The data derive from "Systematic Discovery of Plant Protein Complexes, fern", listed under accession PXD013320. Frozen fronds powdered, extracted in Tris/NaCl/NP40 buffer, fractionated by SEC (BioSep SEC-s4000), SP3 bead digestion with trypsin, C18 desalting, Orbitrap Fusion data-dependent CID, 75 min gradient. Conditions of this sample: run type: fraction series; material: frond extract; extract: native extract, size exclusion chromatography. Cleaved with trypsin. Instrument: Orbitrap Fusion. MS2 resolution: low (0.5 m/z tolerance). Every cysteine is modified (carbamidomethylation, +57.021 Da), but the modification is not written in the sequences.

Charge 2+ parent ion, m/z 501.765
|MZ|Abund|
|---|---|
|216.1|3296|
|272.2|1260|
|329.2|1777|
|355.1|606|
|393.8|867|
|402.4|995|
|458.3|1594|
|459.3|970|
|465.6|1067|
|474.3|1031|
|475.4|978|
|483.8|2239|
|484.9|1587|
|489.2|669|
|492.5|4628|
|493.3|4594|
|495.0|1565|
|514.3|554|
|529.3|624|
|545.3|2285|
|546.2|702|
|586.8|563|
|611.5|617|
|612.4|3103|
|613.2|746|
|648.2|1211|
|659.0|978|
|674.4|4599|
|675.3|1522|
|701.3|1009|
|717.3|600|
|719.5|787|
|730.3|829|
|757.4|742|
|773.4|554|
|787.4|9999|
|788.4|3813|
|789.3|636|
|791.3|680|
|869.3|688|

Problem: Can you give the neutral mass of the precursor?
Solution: 1001.515 Da [(m/z − 1.00728) × 2].

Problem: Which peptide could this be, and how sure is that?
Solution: SQLEADIAR (99%)

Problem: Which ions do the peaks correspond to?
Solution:
- y4, 474.3
- y5, 545.3
- y6, 674.4
- y7, 787.4
- b2, 216.1
- b3, 329.2
- b4, 458.3
- b5, 529.3
- b7, 757.4
- precursor-H2O^2, 492.5
- y5+i, 546.2
- y6+i, 675.3
- y7+i, 788.4

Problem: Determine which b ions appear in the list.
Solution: b2, b3, b4, b5 and b7.

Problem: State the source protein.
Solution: RmlD-like substrate binding domain-containing protein (KP509_13G016100, A0A8T2TBP7), residues 49 to 57.

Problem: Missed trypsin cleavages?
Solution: Zero missed sites.

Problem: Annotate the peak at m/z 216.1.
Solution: m/z 216.1 is identified as b2, representing the first 2 residues (SQ), charge 1+.